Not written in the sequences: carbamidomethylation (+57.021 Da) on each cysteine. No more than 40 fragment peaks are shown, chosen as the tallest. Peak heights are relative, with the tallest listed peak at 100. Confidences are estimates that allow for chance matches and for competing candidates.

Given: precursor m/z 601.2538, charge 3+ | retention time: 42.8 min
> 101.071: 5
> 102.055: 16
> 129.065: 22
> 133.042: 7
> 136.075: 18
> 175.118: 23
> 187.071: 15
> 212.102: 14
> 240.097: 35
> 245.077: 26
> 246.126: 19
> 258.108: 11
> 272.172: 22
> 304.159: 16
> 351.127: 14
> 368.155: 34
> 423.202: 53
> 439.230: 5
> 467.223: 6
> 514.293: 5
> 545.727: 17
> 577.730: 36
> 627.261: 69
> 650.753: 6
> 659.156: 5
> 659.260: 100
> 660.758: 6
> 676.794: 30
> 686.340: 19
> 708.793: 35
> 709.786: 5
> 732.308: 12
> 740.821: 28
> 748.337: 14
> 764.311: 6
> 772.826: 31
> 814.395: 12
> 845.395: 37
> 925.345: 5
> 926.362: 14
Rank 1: EQQVYCEEM(+15.99)REER, probability 99%
Formula: C71H112N22O29S2; Calculated monoisotopic mass: 1800.7407 Da; Backbone bonds with an ion: 6 of 12; From protein: Mitofusin-2 (MFN2, O95140); Organism: Homo sapiens; Neutral mass: 1800.740 Da
Fragment assignments:
mz,ion
101.071,imm. Q
102.055,a1
133.042,imm. C(cam)
136.075,imm. Y
175.118,y1
240.097,b2-H2O
258.108,b2
304.159,y2
368.155,b3-H2O
467.223,b4-H2O
545.727,y8-CH4SO^2
577.730,y8^2
627.261,y9-CH4SO^2
650.753,y9-NH3^2
659.260,y9^2
676.794,y10-CH4SO^2
708.793,y10^2
740.821,y11-CH4SO^2
764.311,y11-NH3^2
772.826,y11^2

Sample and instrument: The sample material stems from Homo sapiens. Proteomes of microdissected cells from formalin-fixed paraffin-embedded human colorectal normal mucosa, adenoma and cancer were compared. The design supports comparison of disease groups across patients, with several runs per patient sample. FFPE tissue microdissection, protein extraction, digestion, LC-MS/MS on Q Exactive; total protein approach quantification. Sample details: material: colorectal tissue, microdissected cells (FFPE); clinical group: cancer. The peptides come from proteins digested with trypsin. Fragmentation used: HCD.